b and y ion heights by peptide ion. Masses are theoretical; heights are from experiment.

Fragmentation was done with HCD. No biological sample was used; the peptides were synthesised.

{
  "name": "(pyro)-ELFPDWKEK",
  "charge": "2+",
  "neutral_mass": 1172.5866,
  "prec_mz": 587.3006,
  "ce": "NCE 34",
  "masses": [401.708, 802.409, 590.330, 705.357, 404.250, 475.243, 147.113, 276.155, 225.123, 372.192, 949.478, 1027.488, 584.271],
  "heights": [10000, 8999, 3501, 2800, 1400, 1400, 800, 800, 400, 400, 400, 200, 100],
  "label": ["y6^2", "y6", "y4", "y5", "y3", "y7^2", "y1", "y2", "b2", "b3", "y7", "b8", "b5"]
}

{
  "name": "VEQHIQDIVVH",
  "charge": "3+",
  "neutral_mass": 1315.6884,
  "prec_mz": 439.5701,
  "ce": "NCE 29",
  "masses": [156.077, 255.145, 609.317, 480.767, 229.118, 354.214, 710.383, 823.467, 582.325, 963.489, 467.298, 494.236, 544.796, 1062.558, 357.177, 607.320, 850.405, 960.526, 425.706, 735.378, 368.193],
  "heights": [10000, 3301, 3301, 2700, 1700, 1300, 1300, 1200, 1100, 1100, 800, 800, 800, 600, 500, 500, 500, 500, 400, 200, 100],
  "label": ["y1", "y2", "y10^2", "y8^2", "b2", "y3", "y6", "y7", "y5", "b8", "y4", "b4", "y9^2", "b9", "b3", "b5", "b7", "y8", "b7^2", "b6", "b6^2"]
}

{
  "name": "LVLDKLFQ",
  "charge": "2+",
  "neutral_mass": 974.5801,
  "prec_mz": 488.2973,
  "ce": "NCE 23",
  "masses": [763.435, 213.160, 650.351, 862.503, 147.076, 382.221, 829.518, 294.145, 326.244, 431.755, 535.324, 682.450],
  "heights": [10000, 3899, 1400, 900, 600, 300, 300, 200, 200, 200, 200, 200],
  "label": ["y6", "b2", "y5", "y7", "y1", "y6^2", "b7", "y2", "b3", "y7^2", "y4", "b6"]
}

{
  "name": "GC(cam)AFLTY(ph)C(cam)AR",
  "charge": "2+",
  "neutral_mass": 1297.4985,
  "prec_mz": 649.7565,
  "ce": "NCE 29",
  "masses": [863.348, 750.264, 1010.417, 1081.454, 289.096, 218.059, 436.165, 649.216, 432.178, 650.297, 175.119, 406.187, 505.712, 549.249, 246.156, 621.246],
  "heights": [10000, 9302, 7300, 5801, 5498, 3301, 1100, 900, 800, 800, 700, 600, 400, 400, 200, 100],
  "label": ["y6", "y5", "y7", "y8", "b3", "b2", "b4", "y4", "y6^2", "b6", "y1", "y3", "y7^2", "b5", "y2", "y9^2"]
}

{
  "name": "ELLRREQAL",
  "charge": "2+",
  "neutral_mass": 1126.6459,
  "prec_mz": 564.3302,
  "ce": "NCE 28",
  "masses": [499.809, 498.783, 399.235, 463.264, 203.139, 132.102, 243.134, 616.341, 443.267, 334.714, 512.319, 668.420, 331.198, 386.725, 797.463],
  "heights": [10000, 3999, 3601, 2400, 2200, 1801, 1500, 1100, 900, 700, 600, 600, 500, 400, 200],
  "label": ["y8^2", "b8^2", "b6^2", "b7^2", "y2", "y1", "b2", "y5", "y7^2", "b5^2", "b4", "b5", "y3", "y6^2", "b6"]
}

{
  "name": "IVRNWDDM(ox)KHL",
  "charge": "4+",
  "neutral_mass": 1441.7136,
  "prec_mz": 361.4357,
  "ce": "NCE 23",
  "masses": [443.884, 272.649, 410.861, 132.102, 330.163, 437.880, 269.161, 659.318, 213.160, 387.676, 397.256, 450.222, 480.716, 544.291, 615.788, 774.345, 392.709, 483.304],
  "heights": [10000, 2700, 1700, 1000, 1000, 700, 600, 400, 300, 200, 200, 200, 200, 200, 200, 200, 100, 100],
  "label": ["y10^3", "y4^2", "y9^3", "y1", "y5^2", "b10^3", "y2", "y5", "b2", "y6^2", "y3", "b7^2", "y7^2", "y4", "y9^2", "y6", "b6^2", "b4"]
}